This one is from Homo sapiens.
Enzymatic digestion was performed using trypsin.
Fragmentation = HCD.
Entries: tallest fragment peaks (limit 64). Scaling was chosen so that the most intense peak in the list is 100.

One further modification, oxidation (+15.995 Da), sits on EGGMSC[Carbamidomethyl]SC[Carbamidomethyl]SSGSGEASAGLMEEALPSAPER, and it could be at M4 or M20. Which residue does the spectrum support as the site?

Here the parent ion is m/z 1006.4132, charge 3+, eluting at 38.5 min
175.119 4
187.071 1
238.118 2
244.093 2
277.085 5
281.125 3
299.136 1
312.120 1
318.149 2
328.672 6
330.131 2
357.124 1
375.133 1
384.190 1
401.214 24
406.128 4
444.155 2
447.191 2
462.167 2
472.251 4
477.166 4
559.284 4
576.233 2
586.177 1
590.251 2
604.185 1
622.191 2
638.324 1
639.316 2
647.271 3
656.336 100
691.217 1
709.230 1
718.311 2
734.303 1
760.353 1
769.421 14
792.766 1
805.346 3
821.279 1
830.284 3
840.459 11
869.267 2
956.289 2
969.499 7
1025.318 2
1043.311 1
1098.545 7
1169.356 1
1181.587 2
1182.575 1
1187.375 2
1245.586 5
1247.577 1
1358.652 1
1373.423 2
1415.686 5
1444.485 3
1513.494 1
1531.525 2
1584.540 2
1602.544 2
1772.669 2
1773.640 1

site: M20 | peptide: EGGMSC[Carbamidomethyl]SC[Carbamidomethyl]SSGSGEASAGLM[Oxidation]EEALPSAPER. y11 at 1245.586, y13 at 1415.686 and b15 at 1444.485 can be explained by M20 but not by M4.

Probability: 0.99
Peak assignments:
y6 656.336
y3 401.214
y7 769.421
y8 840.459
y9 969.499
y10 1098.545
y6++ 328.672
internal M[Oxidation]E 277.085
y11 1245.586
y13 1415.686
internal M[Oxidation]EE 406.128
y4 472.251
internal M[Oxidation]EEA 477.166
y1 175.119
y5 559.284
b15 1444.485
b5-H2O 444.155
y11-CH4SO 1181.587
internal GLM[Oxidation] 318.149
internal EEA 330.131
b12 1187.375
b3 244.093
b16 1531.525
b8 869.267
b6 622.191
b17 1602.544
b19 1772.669
b5 462.167
b10-H2O 1025.318
internal GLM[Oxidation]E 447.191
y6-NH3 639.316
b9 956.289
b17-H2O 1584.540
b6-H2O 604.185
y6-H2O 638.324
b7 709.230
b12-H2O 1169.356
b4 375.133
b16-H2O 1513.494
y3-NH3 384.190
b4-H2O 357.124
b2 187.071
b7-H2O 691.217
y12 1358.652
internal EEA-H2O 312.120
b10 1043.311